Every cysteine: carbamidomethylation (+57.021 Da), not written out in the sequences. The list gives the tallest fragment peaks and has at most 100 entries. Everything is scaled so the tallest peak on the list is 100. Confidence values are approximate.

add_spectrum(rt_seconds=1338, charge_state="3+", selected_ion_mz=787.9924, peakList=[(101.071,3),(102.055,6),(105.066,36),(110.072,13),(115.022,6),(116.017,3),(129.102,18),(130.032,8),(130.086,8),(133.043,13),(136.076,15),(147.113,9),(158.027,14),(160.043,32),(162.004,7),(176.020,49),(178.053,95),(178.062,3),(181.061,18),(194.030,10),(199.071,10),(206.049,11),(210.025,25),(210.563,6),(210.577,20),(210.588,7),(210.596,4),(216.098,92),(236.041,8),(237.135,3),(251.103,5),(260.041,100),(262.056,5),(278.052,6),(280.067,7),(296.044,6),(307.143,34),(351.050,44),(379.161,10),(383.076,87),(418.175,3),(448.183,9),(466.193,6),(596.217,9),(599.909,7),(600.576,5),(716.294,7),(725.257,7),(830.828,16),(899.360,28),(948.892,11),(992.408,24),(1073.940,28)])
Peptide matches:
#1 SQYSVHYNRVCQDECECK	99%
Molecular formula: C95H144N30O35S3; Calculated monoisotopic mass: 2360.9573 Da; Share of listed intensity explained: 37%; Bonds covered: 9 of 17; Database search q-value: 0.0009; Neutral mass: 2360.955 Da; Order taken from the database: S1-Q2, Y7-D13, C15-E16
Peak labels:
imm(Q) 101.071
imm(E) 102.055
imm(H) 110.072
y1-18 129.102
y1-17 130.086
imm(C(cam)) 133.043
imm(Y) 136.076
y1 147.113
b2-17 199.071
b2 216.098
y2 307.143
b3 379.161
y3-18 418.175
b4-18 448.183
b4 466.193
y4 596.217
y16^3 716.294
y5 725.257
y12^2 830.828
y13^2 899.360
y14^2 948.892
y15^2 992.408
y16^2 1073.940

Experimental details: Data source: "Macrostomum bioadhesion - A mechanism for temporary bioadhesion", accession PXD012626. The analysed material came from Macrostomum lignano. Sample details: strain: DV1; material: adhesive footprints. Protein cleavage by trypsin. Acquired on Q Exactive with HCD.